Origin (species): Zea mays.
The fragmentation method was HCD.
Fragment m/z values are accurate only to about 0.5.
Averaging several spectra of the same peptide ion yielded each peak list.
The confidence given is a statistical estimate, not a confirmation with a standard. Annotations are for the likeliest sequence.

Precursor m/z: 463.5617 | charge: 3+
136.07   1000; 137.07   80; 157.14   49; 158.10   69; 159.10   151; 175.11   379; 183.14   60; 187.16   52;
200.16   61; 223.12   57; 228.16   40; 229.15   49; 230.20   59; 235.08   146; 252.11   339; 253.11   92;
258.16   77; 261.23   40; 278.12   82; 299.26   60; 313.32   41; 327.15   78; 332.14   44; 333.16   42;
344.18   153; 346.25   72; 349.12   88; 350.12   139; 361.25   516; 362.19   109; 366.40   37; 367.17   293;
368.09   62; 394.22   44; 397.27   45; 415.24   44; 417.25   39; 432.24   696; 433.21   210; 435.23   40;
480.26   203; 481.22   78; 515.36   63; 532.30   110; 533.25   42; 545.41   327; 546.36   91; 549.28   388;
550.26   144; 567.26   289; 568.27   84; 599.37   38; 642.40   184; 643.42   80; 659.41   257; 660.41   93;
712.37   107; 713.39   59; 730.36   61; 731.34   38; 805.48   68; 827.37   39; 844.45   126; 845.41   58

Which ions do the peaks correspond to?
175.11 -> y1+ +R, 361.25 -> y2+ +W, 432.24 -> y3+ +A, 545.41 -> y4+ +L, 659.41 -> y5+ +N, 252.11 -> b2+ +NH, 367.17 -> b3+ +D, 480.26 -> b4+ +L, 567.26 -> b5+ +S, 730.36 -> b6+ +Y, 844.45 -> b7+ +N, 157.14 -> y1-H2O+, 158.10 -> y1-NH3+, 344.18 -> y2-NH3+, 415.24 -> y3-NH3+, 642.40 -> y5-NH3+, 235.08 -> b2-NH3+, 349.12 -> b3-H2O+, 350.12 -> b3-NH3+, 549.28 -> b5-H2O+, 712.37 -> b6-H2O+, 827.37 -> b7-NH3+, 136.07 -> imm(Y), 159.10 -> imm(W), 362.19 -> y2+ iso1, 368.09 -> b3+ iso1, 433.21 -> y3+ iso1, 481.22 -> b4+ iso1, 546.36 -> y4+ iso1, 550.26 -> b5-H2O+ iso1, 568.27 -> b5+ iso1, 643.42 -> y5-NH3+ iso1, 660.41 -> y5+ iso1, 713.39 -> b6-H2O+ iso1, 731.34 -> b6+ iso1, 845.41 -> b7+ iso1

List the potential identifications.
NHDLSYNLAWR
Confidence: 99%
Alternatives: none in contention